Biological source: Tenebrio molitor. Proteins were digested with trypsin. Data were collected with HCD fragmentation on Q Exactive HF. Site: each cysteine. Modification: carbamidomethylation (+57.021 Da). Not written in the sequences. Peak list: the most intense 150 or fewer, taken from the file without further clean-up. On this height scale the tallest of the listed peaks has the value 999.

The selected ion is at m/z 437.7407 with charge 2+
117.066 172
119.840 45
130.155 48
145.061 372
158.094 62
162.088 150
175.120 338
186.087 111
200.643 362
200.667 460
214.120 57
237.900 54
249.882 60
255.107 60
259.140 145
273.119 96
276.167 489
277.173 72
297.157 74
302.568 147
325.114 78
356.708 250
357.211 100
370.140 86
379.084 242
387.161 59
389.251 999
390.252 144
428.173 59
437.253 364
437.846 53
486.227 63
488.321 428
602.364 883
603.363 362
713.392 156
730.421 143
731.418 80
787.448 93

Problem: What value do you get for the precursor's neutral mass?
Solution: Using (m/z − 1.00728) × 2, the mass is 873.467 Da.

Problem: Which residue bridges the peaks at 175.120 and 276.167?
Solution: Measured gap 101.047 versus residue mass 101.048: a match to threonine (T).

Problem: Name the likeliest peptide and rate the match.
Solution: SGQNVITR (prob. 0.99)

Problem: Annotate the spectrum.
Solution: 175.120 y1; 276.167 y2; 389.251 y3; 488.321 y4; 602.364 y5; 730.421 y6; 787.448 y7; 145.061 b2; 273.119 b3; 387.161 b4; 486.227 b5; 158.094 y1-NH3; 259.140 y2-NH3; 713.392 y6-NH3; 356.708 y6-H2O²⁺; 255.107 b3-H2O; 370.140 b4-NH3; 117.066 a2; 186.087 internal GQ; 214.120 internal NV; 277.173 y2 13C; 357.211 y6-H2O²⁺ 13C; 390.252 y3 13C; 603.363 y5 13C

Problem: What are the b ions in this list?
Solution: b2, b3, b4 and b5.

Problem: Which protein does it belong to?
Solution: Uncharacterized protein (GEV33_014427, A0A8J6H608), residues 556 to 563 (other genes whose proteins hold it: 1).

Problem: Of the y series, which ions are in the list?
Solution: y1, y2, y3, y4, y5, y6 and y7.